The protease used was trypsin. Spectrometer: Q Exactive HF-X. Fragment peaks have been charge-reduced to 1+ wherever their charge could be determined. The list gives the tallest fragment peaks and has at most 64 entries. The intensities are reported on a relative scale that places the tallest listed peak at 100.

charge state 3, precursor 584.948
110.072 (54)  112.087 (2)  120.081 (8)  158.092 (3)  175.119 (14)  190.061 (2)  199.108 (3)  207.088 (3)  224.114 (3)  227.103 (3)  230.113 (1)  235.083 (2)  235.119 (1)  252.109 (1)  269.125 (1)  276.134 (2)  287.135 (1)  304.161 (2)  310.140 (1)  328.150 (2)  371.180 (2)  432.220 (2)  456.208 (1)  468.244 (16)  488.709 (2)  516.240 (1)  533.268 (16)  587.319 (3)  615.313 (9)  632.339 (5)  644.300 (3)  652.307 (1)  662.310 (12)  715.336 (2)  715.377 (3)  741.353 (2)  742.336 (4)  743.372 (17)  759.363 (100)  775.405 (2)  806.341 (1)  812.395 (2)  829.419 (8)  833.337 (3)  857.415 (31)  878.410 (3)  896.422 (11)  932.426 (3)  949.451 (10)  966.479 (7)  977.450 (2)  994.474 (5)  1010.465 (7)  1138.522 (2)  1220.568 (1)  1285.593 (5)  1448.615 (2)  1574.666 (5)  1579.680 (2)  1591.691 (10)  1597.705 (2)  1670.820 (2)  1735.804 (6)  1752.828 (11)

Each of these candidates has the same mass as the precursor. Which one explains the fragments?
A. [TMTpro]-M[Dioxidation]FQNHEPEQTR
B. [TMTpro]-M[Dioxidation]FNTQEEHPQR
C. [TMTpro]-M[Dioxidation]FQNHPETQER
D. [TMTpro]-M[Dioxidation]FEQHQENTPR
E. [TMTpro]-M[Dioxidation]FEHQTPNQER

C, peptide [TMTpro]-M[Dioxidation]FQNHPETQER.

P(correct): 90%
Fragment annotation: y(1) (175.119) | y(2) (304.161) | y(3) (432.220) | y(4) (533.268) | y(5) (662.310) | y(6) (759.363) | y(7) (896.422) | y(8) (1010.465) | y(9) (1138.522) | y(10) (1285.593) | b(1) (468.244) | b(2) (615.313) | b(3) (743.372) | b(4) (857.415) | b(5) (994.474) | b(7) (1220.568) | y(1)-NH3 (158.092) | y(2)-NH3 (287.135) | y(4)-NH3 (516.240) | y(5)-H2O (644.300) | y(6)-H2O (741.353) | y(6)-NH3 (742.336) | y(6)-H2O++ (371.180) | y(7)-H2O (878.410) | b(5)-NH3 (977.450) | b(8)-H2O++ (652.307) | a(2) (587.319) | a(3) (715.377) | a(4) (829.419) | a(5) (966.479) | p (1752.828) | internal-PE-CO (199.108) | internal-NH-CO (224.114) | internal-PE (227.103) | internal-TQ (230.113) | internal-HP (235.119) | internal-NH (252.109) | internal-FQ (276.134) | internal-PET-H2O (310.140) | internal-PET (328.150) | internal-PETQ (456.208) | immonium H (110.072) | immonium R-NH3 (112.087) | immonium F (120.081)